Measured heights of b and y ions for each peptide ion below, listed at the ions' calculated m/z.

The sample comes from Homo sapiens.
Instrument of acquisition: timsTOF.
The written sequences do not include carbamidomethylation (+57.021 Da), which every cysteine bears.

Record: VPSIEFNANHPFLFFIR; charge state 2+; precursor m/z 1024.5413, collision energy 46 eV
435.271, 999 "y3" | 526.287, 177 "b5" | 582.340, 320 "y4" | 673.356, 306 "b6" | 695.424, 177 "y5" | 787.398, 167 "b7" | 858.436, 163 "b8" | 939.545, 249 "y7"
972.479, 712 "b9" | 1076.604, 272 "y8" | 1109.537, 120 "b10" | 1190.647, 196 "y9" | 1206.590, 229 "b11" | 1261.684, 148 "y10" | 1375.727, 158 "y11" | 1466.743, 167 "b13"
1522.795, 272 "y12" | 1651.838, 134 "y13"

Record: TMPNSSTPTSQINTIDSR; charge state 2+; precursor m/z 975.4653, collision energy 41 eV
262.151, 999 "y2" | 330.148, 783 "b3" | 377.178, 283 "y3" | 618.255, 500 "b6" | 705.353, 626 "y6" | 719.303, 216 "b7" | 818.437, 872 "y7" | 946.495, 343 "y8"
1132.494, 343 "b11" | 1134.575, 500 "y10" | 1231.628, 455 "y11" | 1332.675, 760 "y12" | 1419.707, 604 "y13" | 1506.740, 515 "y14" | 1573.753, 239 "b15"

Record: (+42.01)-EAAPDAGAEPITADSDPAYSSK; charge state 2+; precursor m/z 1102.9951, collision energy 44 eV
411.187, 972 "b4" | 484.240, 999 "y4" | 597.251, 786 "b6" | 854.353, 493 "b9" | 854.389, 866 "y8" | 969.416, 573 "y9" | 1351.638, 586 "y13"

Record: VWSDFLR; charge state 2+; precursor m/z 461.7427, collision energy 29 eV
435.271, 91 "y3" | 488.214, 61 "b4" | 550.298, 111 "y4" | 637.330, 999 "y5" | 823.410, 165 "y6"

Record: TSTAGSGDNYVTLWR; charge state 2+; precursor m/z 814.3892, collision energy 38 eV
290.135, 735 "b3" | 361.172, 823 "b4" | 361.198, 656 "y2" | 505.225, 735 "b6" | 562.247, 744 "b7" | 575.330, 999 "y4" | 674.398, 333 "y5" | 677.274, 705 "b8"
951.505, 490 "y7" | 1053.448, 460 "b11" | 1066.532, 490 "y8" | 1123.553, 362 "y9" | 1154.496, 823 "b12" | 1210.585, 842 "y10" | 1267.580, 382 "b13" | 1267.607, 392 "y11"
1338.644, 803 "y12"

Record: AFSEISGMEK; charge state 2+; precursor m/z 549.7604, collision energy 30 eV
219.113, 185 "b2" | 276.155, 141 "y2" | 306.145, 553 "b3" | 435.187, 422 "b4" | 464.217, 233 "y4" | 551.249, 673 "y5" | 664.333, 426 "y6" | 793.376, 357 "y7"
880.408, 999 "y8" | 1027.476, 381 "y9"

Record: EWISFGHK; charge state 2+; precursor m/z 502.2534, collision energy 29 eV
284.172, 128 "y2" | 316.129, 67 "b2" | 341.193, 112 "y3" | 429.213, 60 "b3" | 488.262, 105 "y4" | 575.294, 999 "y5" | 688.378, 222 "y6" | 720.335, 102 "b6"
857.394, 135 "b7" | 874.457, 62 "y7"

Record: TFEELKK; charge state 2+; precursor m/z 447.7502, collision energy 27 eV
249.123, 177 "b2" | 378.166, 319 "b3" | 388.292, 125 "y3" | 507.209, 240 "b4" | 517.334, 310 "y4" | 620.293, 242 "b5" | 646.377, 999 "y5" | 793.445, 610 "y6"

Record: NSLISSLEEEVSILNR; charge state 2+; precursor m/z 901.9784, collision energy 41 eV
289.162, 849 "y2" | 315.166, 999 "b3" | 402.246, 359 "y3" | 428.250, 561 "b4" | 515.282, 725 "b5" | 515.330, 692 "y4" | 602.314, 633 "b6" | 602.362, 366 "y5"
701.430, 522 "y6" | 715.398, 340 "b7" | 830.473, 973 "y7" | 844.441, 222 "b8" | 959.516, 542 "y8" | 973.484, 405 "b9" | 1088.558, 464 "y9" | 1102.526, 163 "b10"
1201.595, 627 "b11" | 1201.642, 281 "y10" | 1288.627, 255 "b12" | 1288.674, 803 "y11" | 1375.706, 790 "y12" | 1401.711, 229 "b13" | 1488.790, 385 "y13"

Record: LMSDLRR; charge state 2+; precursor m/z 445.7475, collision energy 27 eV
245.132, 430 "b2" | 331.220, 377 "y2" | 332.164, 537 "b3" | 444.304, 367 "y3" | 447.191, 500 "b4" | 559.331, 388 "y4" | 560.275, 313 "b5" | 646.363, 999 "y5"
716.376, 260 "b6" | 777.404, 223 "y6"

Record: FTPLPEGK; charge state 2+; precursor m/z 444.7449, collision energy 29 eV
204.134, 142 "y2" | 249.123, 155 "b2" | 333.177, 51 "y3" | 430.230, 999 "y4" | 543.314, 90 "y5" | 640.366, 339 "y6" | 685.356, 117 "b6" | 741.414, 100 "y7"
742.377, 48 "b7"